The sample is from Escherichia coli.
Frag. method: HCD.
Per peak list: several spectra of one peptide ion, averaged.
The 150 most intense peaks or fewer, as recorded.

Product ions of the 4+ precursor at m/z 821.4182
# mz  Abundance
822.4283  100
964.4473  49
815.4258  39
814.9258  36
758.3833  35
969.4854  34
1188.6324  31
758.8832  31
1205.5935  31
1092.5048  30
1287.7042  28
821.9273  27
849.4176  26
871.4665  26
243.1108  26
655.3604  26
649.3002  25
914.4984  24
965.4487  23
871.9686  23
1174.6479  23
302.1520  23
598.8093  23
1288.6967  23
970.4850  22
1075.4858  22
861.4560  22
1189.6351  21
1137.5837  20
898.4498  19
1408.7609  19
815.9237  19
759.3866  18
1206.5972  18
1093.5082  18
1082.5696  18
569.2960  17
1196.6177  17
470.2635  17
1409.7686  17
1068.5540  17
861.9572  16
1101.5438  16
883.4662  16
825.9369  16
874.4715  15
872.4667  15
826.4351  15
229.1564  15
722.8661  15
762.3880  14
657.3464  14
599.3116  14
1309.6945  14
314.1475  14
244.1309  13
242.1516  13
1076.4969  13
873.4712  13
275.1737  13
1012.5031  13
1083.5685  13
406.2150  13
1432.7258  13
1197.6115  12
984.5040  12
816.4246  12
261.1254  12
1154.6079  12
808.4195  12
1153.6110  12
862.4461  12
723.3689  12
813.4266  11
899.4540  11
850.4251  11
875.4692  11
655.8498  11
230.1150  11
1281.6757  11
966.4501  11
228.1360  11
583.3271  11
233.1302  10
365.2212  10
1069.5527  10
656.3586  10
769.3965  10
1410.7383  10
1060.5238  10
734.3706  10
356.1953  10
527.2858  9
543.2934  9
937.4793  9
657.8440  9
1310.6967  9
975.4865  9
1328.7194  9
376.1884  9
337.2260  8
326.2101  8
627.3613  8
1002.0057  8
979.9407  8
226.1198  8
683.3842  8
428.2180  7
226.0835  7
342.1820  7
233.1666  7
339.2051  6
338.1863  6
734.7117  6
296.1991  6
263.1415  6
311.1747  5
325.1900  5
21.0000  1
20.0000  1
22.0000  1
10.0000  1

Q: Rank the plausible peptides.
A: ARNHIHVLEENMALLMEQAIANEGLFYR - 0.99

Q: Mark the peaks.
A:
338.19: y2
356.20: b6-H2O^2
428.22: int IANE
527.29: b9-NH3^2
655.36: y5
656.36: y5+i
657.35: b11^2
657.84: b11^2+i
722.87: b12^2
723.37: b12^2+i
734.37: b19^3
734.71: b19^3+i
758.38: b13^2
758.88: b13^2+i
759.39: b13^2+2i
814.93: b14^2
815.43: b14^2+i
815.92: b14^2+2i
816.42: b14^2+3i
871.47: b15^2
871.97: b15^2+i
872.47: b15^2+2i
898.45: y7
899.45: y7+i
969.49: y8
970.49: y8+i
1082.57: y9
1083.57: y9+i
1153.61: y10
1154.61: y10+i
1281.68: y11